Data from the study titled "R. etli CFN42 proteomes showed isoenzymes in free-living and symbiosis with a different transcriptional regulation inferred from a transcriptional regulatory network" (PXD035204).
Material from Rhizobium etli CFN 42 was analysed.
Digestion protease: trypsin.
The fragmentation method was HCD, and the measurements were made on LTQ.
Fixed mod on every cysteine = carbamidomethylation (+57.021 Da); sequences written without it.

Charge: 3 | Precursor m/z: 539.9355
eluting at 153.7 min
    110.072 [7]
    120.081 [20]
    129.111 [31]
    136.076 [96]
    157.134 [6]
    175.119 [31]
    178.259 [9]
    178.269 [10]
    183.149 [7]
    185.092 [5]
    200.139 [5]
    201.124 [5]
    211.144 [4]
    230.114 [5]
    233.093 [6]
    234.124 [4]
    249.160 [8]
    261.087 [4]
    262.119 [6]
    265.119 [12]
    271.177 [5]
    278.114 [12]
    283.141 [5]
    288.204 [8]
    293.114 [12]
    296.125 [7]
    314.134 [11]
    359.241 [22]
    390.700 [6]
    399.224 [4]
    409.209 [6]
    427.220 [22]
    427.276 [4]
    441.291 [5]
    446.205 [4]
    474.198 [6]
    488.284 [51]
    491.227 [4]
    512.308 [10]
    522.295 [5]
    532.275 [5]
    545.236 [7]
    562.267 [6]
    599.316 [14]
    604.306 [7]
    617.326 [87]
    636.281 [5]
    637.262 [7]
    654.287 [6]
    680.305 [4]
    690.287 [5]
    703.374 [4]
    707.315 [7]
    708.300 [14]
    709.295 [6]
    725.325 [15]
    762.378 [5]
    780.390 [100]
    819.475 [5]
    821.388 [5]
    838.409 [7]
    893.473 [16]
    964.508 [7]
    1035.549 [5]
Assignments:
mz,ion
120.081,immonium F
136.076,immonium Y
175.119,y1
230.114,internal SAA
234.124,internal NF-CO
261.087,b2-NH3
262.119,internal NF
265.119,internal YE-CO
271.177,y2-NH3
278.114,b2
288.204,y2
293.114,internal YE
359.241,y3
390.700,y6++
488.284,y4
599.316,y5-H2O
617.326,y5
636.281,b6-H2O
637.262,b6-NH3
654.287,b6
707.315,b7-H2O
708.300,b7-NH3
725.325,b7
762.378,y6-H2O
780.390,y6
821.388,b8-NH3
838.409,b8
893.473,y7
964.508,y8
1035.549,y9
Possible peptides:
#1 YNFSAAALYEEAIR (almost certain, 99%)
Matched intensity: 71%
Backbone bonds with an ion: 10 of 13
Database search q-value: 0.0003
Species: Rhizobium etli
Measured neutral mass: 1616.785 Da
Order not shown by the fragments: Y1-N2, F3-A5